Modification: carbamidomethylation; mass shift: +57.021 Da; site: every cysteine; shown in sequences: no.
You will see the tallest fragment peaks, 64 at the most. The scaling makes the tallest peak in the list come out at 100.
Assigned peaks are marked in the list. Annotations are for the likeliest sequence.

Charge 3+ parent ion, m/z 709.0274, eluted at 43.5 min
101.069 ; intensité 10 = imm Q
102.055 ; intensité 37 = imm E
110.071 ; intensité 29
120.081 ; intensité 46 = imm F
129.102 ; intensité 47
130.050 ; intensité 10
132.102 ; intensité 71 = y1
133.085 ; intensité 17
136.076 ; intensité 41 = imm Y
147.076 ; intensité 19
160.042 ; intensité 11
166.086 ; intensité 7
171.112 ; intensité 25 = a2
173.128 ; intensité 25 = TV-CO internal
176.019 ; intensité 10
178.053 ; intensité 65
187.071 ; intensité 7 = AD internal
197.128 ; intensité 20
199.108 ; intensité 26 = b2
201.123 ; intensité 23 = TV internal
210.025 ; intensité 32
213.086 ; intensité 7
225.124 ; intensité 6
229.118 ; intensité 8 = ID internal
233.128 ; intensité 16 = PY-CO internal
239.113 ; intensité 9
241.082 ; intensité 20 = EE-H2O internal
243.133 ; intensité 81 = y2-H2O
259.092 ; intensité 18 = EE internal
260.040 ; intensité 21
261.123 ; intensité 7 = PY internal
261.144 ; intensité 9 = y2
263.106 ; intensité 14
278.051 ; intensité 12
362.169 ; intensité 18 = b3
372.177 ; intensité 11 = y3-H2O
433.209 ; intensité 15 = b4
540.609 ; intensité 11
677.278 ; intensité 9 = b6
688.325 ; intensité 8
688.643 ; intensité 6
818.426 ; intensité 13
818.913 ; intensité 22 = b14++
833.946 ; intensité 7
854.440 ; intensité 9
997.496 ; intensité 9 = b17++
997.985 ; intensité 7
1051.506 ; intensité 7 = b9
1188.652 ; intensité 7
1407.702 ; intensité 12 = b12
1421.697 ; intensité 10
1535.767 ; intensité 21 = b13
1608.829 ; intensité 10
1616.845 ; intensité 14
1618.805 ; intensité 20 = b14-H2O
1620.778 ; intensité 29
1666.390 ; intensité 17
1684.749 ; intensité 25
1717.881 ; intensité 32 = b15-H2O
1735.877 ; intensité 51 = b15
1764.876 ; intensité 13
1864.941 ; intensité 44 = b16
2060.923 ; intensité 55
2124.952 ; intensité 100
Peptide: TPYADEFKVKIDQTVEEL
Assignment confidence: 99%
Chemical formula: C96H149N21O33 | Theoretical neutral mass: 2124.0627 Da | Error: -1.1 ppm | Share of listed intensity explained: 52% | Cleavages seen: 11 of 17 | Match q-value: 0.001 | Taxon: Homo sapiens

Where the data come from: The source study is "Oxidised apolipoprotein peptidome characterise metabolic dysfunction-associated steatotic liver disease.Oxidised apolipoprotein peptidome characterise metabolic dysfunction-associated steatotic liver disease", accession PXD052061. Sample organism: Homo sapiens. The peptides went into the measurement without being digested by a protease. Measurements were performed with Q Exactive as the instrument.